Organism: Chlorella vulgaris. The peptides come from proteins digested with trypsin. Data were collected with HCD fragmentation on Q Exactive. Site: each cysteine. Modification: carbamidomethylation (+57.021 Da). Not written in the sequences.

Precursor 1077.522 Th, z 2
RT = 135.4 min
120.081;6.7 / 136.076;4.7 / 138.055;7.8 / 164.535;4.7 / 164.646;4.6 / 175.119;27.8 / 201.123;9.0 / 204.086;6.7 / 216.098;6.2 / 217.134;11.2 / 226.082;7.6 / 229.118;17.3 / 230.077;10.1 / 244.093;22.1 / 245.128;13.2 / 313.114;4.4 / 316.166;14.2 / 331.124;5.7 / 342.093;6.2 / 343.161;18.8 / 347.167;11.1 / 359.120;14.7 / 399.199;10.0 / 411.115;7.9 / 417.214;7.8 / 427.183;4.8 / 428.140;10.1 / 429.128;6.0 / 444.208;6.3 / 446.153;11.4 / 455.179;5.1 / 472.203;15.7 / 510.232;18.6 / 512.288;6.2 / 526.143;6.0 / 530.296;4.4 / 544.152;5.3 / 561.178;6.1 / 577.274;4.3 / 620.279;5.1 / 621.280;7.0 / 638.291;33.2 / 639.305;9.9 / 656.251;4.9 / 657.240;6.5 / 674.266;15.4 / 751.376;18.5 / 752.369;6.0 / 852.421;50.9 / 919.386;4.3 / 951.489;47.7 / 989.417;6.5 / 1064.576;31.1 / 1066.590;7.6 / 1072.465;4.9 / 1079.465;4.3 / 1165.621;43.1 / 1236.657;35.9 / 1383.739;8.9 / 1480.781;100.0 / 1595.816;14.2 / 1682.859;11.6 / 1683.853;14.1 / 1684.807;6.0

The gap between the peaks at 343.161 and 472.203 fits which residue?
Observed 129.042, residue mass 129.043, matched to glutamate (E).

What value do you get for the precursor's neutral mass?
2153.029 Da, calculated as (m/z − 1.00728) × 2.

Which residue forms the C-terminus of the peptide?
Arginine [R].

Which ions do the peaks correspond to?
{"1480.781": "y13", "852.421": "y7", "951.489": "y8", "1165.621": "y10", "1236.657": "y11", "638.291": "y5", "1064.576": "y9", "175.119": "y1", "244.093": "int(NE)", "343.161": "b3", "510.232": "y4", "751.376": "y6", "229.118": "b2", "472.203": "b4", "674.266": "b6", "359.120": "int(DNE)", "1595.816": "y14", "316.166": "int(PFA)", "245.128": "int(PF)", "446.153": "int(DNES)", "217.134": "int(PF-CO)", "347.167": "y3", "230.077": "int(DN)", "201.123": "a2", "1383.739": "y12", "417.214": "int(PFAT)", "226.082": "int(NE-H2O)", "120.081": "imm F", "989.417": "b9", "657.240": "b6-NH3", "444.208": "a4", "216.098": "int(NE-CO)", "331.124": "int(NES)", "620.279": "y5-H2O", "455.179": "b4-NH3", "656.251": "b6-H2O", "1072.465": "b10-H2O", "136.076": "imm Y", "530.296": "int(PFATI)", "313.114": "int(NES-H2O)"}

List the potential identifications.
1. IDNESDPFATIVTIQYGDR, 99%

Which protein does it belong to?
ACT domain-containing protein (D9Q98_002301, A0A9D4TW48), residues 70 to 88.